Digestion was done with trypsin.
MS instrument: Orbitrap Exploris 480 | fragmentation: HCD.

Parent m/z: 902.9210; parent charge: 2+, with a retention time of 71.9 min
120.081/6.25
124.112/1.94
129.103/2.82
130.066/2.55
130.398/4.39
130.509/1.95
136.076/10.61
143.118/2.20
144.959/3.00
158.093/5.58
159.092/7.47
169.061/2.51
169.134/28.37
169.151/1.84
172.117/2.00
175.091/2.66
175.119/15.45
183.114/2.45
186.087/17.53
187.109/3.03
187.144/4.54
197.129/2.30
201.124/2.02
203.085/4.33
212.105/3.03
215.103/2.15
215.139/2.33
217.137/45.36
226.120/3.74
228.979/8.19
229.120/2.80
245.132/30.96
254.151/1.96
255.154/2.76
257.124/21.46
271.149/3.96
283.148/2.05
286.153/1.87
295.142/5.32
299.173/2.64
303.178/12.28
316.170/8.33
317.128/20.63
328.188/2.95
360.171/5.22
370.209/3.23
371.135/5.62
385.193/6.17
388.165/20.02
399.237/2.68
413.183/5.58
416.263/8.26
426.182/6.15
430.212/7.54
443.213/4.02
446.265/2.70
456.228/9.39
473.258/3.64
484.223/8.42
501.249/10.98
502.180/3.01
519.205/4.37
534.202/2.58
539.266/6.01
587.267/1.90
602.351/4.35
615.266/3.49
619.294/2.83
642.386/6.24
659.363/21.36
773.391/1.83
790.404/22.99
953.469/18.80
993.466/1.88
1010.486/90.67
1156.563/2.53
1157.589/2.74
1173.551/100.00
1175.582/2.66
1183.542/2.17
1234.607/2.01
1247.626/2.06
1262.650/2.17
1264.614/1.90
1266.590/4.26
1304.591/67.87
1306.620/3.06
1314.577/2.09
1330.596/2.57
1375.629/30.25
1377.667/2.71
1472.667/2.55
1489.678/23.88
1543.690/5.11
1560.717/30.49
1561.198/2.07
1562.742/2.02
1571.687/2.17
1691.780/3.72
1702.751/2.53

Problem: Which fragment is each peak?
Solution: 1173.551 -> y10, 1010.486 -> y9, 1304.591 -> y11, 217.137 -> a2, 245.132 -> b2, 1560.717 -> y14, 1375.629 -> y12, 1489.678 -> y13, 790.404 -> y7, 257.124 -> int ANA, 659.363 -> y6, 317.128 -> int MAN, 388.165 -> int MANA, 953.469 -> y8, 186.087 -> int AN, 175.119 -> y1, 303.178 -> y3, 501.249 -> b5, 136.076 -> Imm-Y, 484.223 -> b5-NH3, 316.170 -> b3, 416.263 -> y4, 430.212 -> b4, 159.092 -> Imm-W, 158.093 -> y1-NH3, 413.183 -> b4-NH3, 1543.690 -> y14-NH3, 203.085 -> int MA, 473.258 -> a5, 615.266 -> b6-NH3, 399.237 -> y4-NH3, 175.091 -> int MA-CO, 993.466 -> y9-NH3, 286.153 -> y3-NH3

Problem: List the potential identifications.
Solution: IMANAMYGYMGWLGAR (prob. 0.99)

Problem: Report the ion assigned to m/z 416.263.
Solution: m/z 416.263, ion y4, the last 4 residues (LGAR), charge 1+.

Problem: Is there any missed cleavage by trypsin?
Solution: No missed sites.

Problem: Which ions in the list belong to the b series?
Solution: b2, b3, b4 and b5.